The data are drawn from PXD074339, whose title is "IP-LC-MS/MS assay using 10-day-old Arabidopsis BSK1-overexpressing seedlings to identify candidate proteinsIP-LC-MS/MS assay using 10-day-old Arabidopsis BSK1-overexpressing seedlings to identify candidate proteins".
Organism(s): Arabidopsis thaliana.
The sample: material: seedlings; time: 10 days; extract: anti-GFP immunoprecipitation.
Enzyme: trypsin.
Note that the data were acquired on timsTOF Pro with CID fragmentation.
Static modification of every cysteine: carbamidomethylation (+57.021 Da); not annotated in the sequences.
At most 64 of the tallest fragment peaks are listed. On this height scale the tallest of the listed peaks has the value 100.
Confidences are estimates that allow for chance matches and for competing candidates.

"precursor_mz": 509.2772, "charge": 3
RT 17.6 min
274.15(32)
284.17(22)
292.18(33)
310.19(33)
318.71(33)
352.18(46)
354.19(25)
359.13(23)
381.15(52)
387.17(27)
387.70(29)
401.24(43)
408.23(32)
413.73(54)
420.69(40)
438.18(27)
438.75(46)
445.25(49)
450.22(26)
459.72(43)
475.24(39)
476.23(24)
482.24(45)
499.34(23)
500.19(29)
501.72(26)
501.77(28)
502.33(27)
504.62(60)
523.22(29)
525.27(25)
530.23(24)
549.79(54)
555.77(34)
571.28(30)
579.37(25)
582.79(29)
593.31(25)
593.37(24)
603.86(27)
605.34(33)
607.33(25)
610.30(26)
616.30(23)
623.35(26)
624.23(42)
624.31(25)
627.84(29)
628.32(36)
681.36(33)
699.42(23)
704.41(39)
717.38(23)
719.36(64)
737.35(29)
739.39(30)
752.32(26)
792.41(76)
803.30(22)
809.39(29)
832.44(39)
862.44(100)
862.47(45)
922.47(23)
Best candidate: KIADVHAWENSKK 0.85; or none of these 0.15
Modified residues: none | Molecular formula: C68H108N20O20 | Precursor mass error: +3.2 ppm | Matched intensity: 13% | Cleavages seen: 4 of 12
Peak identities:
274.15(32) unknown
284.17(22) unknown
292.18(33) unknown
310.19(33) unknown
318.71(33) unknown
352.18(46) unknown
354.19(25) unknown
359.13(23) unknown
381.15(52) unknown
387.17(27) unknown
387.70(29) y6-17^2
401.24(43) unknown
408.23(32) unknown
413.73(54) unknown
420.69(40) unknown
438.18(27) unknown
438.75(46) unknown
445.25(49) unknown
450.22(26) unknown
459.72(43) unknown
475.24(39) unknown
476.23(24) unknown
482.24(45) unknown
499.34(23) unknown
500.19(29) unknown
501.72(26) unknown
501.77(28) unknown
502.33(27) unknown
504.62(60) unknown
523.22(29) unknown
525.27(25) unknown
530.23(24) unknown
549.79(54) y9^2
555.77(34) unknown
571.28(30) unknown
579.37(25) unknown
582.79(29) b10^2
593.31(25) unknown
593.37(24) unknown
603.86(27) unknown
605.34(33) y5
607.33(25) unknown
610.30(26) unknown
616.30(23) unknown
623.35(26) unknown
624.23(42) unknown
624.31(25) unknown
627.84(29) unknown
628.32(36) unknown
681.36(33) b12-18^2
699.42(23) unknown
704.41(39) unknown
717.38(23) unknown
719.36(64) unknown
737.35(29) unknown
739.39(30) unknown
752.32(26) unknown
792.41(76) unknown
803.30(22) unknown
809.39(29) unknown
832.44(39) unknown
862.44(100) y7
862.47(45) unknown
922.47(23) unknown